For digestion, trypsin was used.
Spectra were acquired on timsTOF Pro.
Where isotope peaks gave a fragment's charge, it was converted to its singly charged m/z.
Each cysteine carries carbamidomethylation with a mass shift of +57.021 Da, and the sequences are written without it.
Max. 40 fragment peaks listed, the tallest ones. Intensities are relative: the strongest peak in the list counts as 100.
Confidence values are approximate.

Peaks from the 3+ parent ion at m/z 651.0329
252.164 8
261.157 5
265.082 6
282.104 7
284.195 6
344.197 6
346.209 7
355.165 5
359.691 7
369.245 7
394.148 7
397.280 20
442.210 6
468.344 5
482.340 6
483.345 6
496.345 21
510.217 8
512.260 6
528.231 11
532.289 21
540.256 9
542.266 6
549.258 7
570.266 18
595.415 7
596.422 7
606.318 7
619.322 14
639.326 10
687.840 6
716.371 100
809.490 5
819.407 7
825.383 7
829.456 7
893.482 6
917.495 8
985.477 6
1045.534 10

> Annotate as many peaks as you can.
y3 = 346.209, y4 = 532.289, y5 = 619.322, y6 = 716.371, y7 = 829.456, y9 = 1045.534, b4 = 397.280, b5 = 496.345, b6 = 595.415, int(IAV) = 284.195, int(PSWA) = 442.210, int(PDVES) = 528.231, int(PSWAQ) = 570.266

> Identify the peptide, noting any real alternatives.
1. LIAVVVPDVESLPSWAQK (confidence 0.99)